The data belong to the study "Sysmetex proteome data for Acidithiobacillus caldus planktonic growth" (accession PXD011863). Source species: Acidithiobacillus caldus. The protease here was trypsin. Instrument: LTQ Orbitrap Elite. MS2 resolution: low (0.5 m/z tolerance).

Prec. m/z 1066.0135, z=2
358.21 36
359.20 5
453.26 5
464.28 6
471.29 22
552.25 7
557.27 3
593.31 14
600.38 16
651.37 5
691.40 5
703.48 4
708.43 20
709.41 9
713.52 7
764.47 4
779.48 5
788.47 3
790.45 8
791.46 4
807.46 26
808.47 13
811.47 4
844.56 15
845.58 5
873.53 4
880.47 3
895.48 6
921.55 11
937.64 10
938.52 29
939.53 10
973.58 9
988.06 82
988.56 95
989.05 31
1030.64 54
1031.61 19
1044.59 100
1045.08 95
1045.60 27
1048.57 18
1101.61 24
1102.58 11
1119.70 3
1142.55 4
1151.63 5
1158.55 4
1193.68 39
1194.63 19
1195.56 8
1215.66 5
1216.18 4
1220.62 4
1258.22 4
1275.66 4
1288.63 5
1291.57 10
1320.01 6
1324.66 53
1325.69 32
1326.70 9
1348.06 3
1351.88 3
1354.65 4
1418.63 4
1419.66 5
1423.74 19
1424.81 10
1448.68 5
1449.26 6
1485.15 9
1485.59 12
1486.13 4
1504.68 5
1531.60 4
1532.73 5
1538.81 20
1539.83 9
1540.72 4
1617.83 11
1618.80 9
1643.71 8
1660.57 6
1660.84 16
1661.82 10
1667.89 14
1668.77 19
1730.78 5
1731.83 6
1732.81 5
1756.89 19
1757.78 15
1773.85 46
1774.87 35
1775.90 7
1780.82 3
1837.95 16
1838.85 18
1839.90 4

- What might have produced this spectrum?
  (carb)-IHGLEDVMYGEMLELPGGK
ID confidence: 0.85

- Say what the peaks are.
  358.21 -> y4, 359.20 -> y4 iso1, 453.26 -> y5-H2O, 464.28 -> b4, 471.29 -> y5, 593.31 -> b5, 600.38 -> y6, 691.40 -> b6-NH3, 708.43 -> b6, 709.41 -> b6 iso1, 713.52 -> y7, 779.48 -> a7, 790.45 -> b7-NH3, 791.46 -> b7-NH3 iso1, 807.46 -> b7, 808.47 -> b7 iso1, 844.56 -> y8, 845.58 -> y8 iso1, 938.52 -> b8, 939.53 -> b8 iso1, 973.58 -> y9, 988.06 -> y18++, 1030.64 -> y10, 1031.61 -> y10 iso1, 1101.61 -> b9, 1102.58 -> b9 iso1, 1158.55 -> b10, 1193.68 -> y11, 1194.63 -> y11 iso1, 1324.66 -> y12, 1325.69 -> y12 iso1, 1418.63 -> b12, 1423.74 -> y13, 1424.81 -> y13 iso1, 1538.81 -> y14, 1539.83 -> y14 iso1, 1660.84 -> b14, 1661.82 -> b14 iso1, 1667.89 -> y15, 1773.85 -> b15, 1774.87 -> b15 iso1, 1780.82 -> y16, 1837.95 -> y17, 1838.85 -> y17 iso1